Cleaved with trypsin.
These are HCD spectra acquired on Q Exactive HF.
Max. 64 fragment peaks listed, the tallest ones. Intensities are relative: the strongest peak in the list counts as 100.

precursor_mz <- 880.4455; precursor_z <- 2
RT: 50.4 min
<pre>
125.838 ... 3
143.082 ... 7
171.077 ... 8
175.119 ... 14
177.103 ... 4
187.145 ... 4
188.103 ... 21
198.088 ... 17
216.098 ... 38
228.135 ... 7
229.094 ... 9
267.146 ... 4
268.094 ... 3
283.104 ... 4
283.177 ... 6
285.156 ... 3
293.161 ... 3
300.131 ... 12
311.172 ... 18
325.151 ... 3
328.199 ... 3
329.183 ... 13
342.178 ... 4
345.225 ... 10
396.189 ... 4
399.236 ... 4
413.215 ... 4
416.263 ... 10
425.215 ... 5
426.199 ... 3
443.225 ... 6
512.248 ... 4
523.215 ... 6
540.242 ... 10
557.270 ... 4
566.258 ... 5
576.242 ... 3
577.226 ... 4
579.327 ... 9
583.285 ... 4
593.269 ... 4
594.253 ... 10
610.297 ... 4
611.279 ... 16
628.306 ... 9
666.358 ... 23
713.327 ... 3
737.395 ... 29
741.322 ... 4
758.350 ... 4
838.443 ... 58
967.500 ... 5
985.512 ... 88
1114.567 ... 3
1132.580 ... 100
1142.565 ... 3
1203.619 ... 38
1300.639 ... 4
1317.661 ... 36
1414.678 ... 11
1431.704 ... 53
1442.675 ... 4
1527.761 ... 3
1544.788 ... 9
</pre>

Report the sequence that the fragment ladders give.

The precursor sits at m/z 880.4455 with charge 2+, so the neutral mass is 1758.876 Da.

Starting from water plus a proton (19.018), the y series reads from the C-terminus:
y1 175.119: +156.101 = R
y3 345.225: +170.106 = a mass that would fit A + V, or G + L/I
y4 416.263: +71.038 = A
y5 579.327: +163.064 = Y
y6 666.358: +87.031 = S
y7 737.395: +71.037 = A
y8 838.443: +101.048 = T
y9 985.512: +147.069 = F
y10 1132.580: +147.068 = F
y11 1203.619: +71.039 = A
y12 1317.661: +114.042 = N
y13 1431.704: +114.043 = N
y14 1544.788: +113.084 = L/I
End of the y ladder to MH+: 215.10 = a mass that would fit N + T, or Q + S

b series (read from the N-terminus; start 1.007, a proton):
b2 216.098: +215.091 = a mass that would fit N + T, or Q + S
b3 329.183: +113.085 = L/I
b4 443.225: +114.042 = N
b5 557.270: +114.045 = N
b6 628.306: +71.036 = A

Result: [gap 215.091]LNNAFFTASYA[gap 170.106]R, incomplete where a mass is shown. L = Leu or Ile.

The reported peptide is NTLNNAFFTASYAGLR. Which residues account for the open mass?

215.091 = NT (calculated 215.091)
170.106 = GL (calculated 170.106)
Calculated mass 1758.869 Da; observed 1758.876 Da.

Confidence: very high
Fragment annotation:
m/z 175.12: y1
m/z 188.10: a2
m/z 198.09: b2-H2O
m/z 216.10: b2
m/z 228.14: internal LN
m/z 229.09: internal NN
m/z 300.13: internal NNA
m/z 311.17: b3-H2O
m/z 328.20: y3-NH3
m/z 329.18: b3
m/z 342.18: internal LNN
m/z 345.23: y3
m/z 396.19: internal FFT
m/z 399.24: y4-NH3
m/z 413.22: internal LNNA
m/z 416.26: y4
m/z 425.22: b4-H2O
m/z 426.20: b4-NH3
m/z 443.23: b4
m/z 540.24: b5-NH3
m/z 557.27: b5
m/z 579.33: y5
m/z 610.30: b6-H2O
m/z 611.28: b6-NH3
m/z 628.31: b6
m/z 666.36: y6
m/z 737.40: y7
m/z 758.35: b7-NH3
m/z 838.44: y8
m/z 967.50: y9-H2O
m/z 985.51: y9
m/z 1114.57: y10-H2O
m/z 1132.58: y10
m/z 1203.62: y11
m/z 1300.64: y12-NH3
m/z 1317.66: y12
m/z 1414.68: y13-NH3
m/z 1431.70: y13
m/z 1527.76: y14-NH3
m/z 1544.79: y14